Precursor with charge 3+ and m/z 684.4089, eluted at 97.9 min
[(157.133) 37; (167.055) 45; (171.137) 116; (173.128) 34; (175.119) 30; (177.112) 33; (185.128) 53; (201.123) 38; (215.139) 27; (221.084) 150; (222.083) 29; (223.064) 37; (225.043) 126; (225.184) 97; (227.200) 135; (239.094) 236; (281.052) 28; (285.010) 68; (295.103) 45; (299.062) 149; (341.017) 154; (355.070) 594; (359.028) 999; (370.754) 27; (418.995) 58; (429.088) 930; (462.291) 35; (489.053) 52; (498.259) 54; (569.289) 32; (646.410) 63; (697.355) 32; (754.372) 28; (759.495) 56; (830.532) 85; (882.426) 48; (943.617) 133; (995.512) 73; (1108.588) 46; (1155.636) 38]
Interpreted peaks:
462.29	y4
646.41	y6
759.50	y7
830.53	y8
943.62	y9
498.26	b5
569.29	b6
697.36	b7
754.37	b8
882.43	b9
995.51	b10
1108.59	b11
Putative IDs:
1. DPATLAQGQLIIALALTTLK - 90%
Mods: none
Elemental formula: C93H163N23O28
Monoisotopic mass: 2050.2038 Da
Error: +0.5 ppm
Share of listed intensity explained: 14%
Protein's organism: Drosophila melanogaster
Neutral mass: 2050.205 Da
Residues whose order the peaks leave open: D1-L5, A15-L16, T17-K20

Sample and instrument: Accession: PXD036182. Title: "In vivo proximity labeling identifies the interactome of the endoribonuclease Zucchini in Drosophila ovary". The biological material was derived from Drosophila melanogaster. Conditions of this sample: material: ovary; genotype: transgenic Zucchini-TurboID; treatment: bait: Zucchini-TurboID; extract: streptavidin-enriched biotinylated peptides. Enzymatic digestion was performed using trypsin. Recorded with HCD fragmentation (instrument: Orbitrap Eclipse).